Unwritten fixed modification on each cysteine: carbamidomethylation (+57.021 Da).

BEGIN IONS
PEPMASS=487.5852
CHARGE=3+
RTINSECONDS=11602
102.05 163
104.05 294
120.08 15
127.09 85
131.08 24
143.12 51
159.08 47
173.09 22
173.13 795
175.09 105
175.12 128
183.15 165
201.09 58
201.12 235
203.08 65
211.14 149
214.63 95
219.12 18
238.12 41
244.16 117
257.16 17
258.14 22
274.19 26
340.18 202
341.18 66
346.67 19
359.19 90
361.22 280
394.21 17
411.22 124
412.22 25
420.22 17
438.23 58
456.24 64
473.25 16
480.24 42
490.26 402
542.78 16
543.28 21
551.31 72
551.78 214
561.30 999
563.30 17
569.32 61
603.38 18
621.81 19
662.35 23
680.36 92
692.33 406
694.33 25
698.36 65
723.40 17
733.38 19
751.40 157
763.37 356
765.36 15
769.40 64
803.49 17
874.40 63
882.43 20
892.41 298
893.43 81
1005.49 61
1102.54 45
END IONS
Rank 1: SLGTPLEAM(+15.99)AEAVR (almost certain)
Mods: oxidation on M9
Chemical formula: C61H105N17O22S
Calculated monoisotopic mass: 1459.7341 Da
Mass error: -0.2 ppm
Bond coverage: 9 of 13
Measured neutral mass: 1459.734 Da
Residues whose order the peaks leave open: S1-L2, M9-A12
Fragment ions: Imm-E at 102.05, Imm-M at 104.05, int GT-CO at 131.08, int GT at 159.08, int EA-CO at 173.09, a2 at 173.13, y1 at 175.12, int PL-CO at 183.15, int EA at 201.09, b2 at 201.12, int PL at 211.14, y2-NH3 at 257.16, b3 at 258.14, y2 at 274.19, int PLE at 340.18, b4-H2O at 341.18, y6(2+) at 346.67, b4 at 359.19, int PLEA at 411.22, b5-H2O at 438.23, b5 at 456.24, y10-H2O(2+) at 542.78, y10-H2O(2+) M+1 at 543.28, b6-H2O at 551.31, y10(2+) at 551.78, b6 at 569.32, y12-H2O(2+) at 621.81, b7-H2O at 680.36, y6 at 692.33, b7 at 698.36, b8-H2O at 751.40, y7 at 763.37, b8 at 769.40, y8-H2O at 874.40, y8 at 892.41, y9 at 1005.49, y10 at 1102.54

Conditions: The proteins had been digested by trypsin. Measured on Q Exactive (HCD).